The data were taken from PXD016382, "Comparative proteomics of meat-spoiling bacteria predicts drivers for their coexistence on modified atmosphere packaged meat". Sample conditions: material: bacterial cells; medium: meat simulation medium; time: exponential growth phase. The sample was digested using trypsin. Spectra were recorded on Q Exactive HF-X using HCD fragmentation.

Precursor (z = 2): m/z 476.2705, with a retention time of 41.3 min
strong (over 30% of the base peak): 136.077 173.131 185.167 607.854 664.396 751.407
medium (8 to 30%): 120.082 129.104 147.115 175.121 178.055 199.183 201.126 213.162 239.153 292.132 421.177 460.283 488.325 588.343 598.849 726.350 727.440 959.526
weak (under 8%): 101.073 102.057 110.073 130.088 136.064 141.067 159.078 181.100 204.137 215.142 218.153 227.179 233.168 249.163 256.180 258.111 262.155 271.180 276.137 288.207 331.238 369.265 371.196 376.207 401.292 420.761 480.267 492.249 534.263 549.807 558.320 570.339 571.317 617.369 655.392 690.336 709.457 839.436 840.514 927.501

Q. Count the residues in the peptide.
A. 8 residues long.

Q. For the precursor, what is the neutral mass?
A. Applying (m/z − 1.00728) × 2 yields 950.526 Da.

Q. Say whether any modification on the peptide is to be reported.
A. No modification to report.

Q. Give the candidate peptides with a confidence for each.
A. SLYQEIAK [90%]

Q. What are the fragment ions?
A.
immonium Q	101.073
immonium E	102.057
y1-H2O	129.104
y1-NH3	130.088
immonium Y	136.077
y1	147.115
a2	173.131
b2	201.126
y2	218.153
y3	331.238
internal QEI	371.196
y6++	376.207
internal YQE	421.177
y4	460.283
b4	492.249
internal LYQE	534.263
y5-NH3	571.317
y5	588.343
y6	751.407
Likely interfering peptide: VLVRPSGTESLIR [z=3] - y1 175.121, b2 213.162, y2 288.207, y3 401.292, y4 488.325, y5 617.369, y9 959.526